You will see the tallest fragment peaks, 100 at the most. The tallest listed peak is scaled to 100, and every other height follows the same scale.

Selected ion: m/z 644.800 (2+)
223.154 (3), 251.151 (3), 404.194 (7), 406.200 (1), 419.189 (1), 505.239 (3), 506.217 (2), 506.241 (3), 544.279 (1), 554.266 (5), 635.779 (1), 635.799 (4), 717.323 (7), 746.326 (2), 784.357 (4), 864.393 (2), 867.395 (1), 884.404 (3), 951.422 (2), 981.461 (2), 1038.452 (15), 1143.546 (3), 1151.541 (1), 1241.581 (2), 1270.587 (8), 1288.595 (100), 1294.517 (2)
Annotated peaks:
  404.194 y3 +PC(+57.02)K
  505.239 y4 +T
  717.323 y6 +PD
  864.393 y7 +F
  951.422 y8 +S
  1038.452 y9 +S
  1151.541 y10 +I
  251.151 b2 +HI
  784.357 b7
  554.266 b5-H2O
  867.395 b8-H2O
  223.154 a2
  635.799 p-H2O^2
  1288.595 p
  419.189 int. SSFP
Peptide call: HISSFPDTPC(+57.02)K [0.99]
PTMs: carbamidomethylation on C10 | Bonds covered: 7 of 10 | Protein: Acyl-ACP thioesterase (Amuc_1725, B2UMI7) | Observed mass: 1287.585 Da

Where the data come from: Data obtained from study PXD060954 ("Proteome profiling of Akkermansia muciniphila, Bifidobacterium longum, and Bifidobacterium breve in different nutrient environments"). This sample is of Akkermansia muciniphila ATCC BAA-835 origin. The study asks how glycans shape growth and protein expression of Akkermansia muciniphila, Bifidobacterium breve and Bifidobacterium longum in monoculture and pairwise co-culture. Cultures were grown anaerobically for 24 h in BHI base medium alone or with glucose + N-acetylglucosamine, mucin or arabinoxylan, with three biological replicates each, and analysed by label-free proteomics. Experimental condition: strain: ATCC BAA-835; treatment: monoculture; medium: BHI base medium; material: cell pellet; time: 24 h. Protease: trypsin. MS instrument: timsTOF Pro.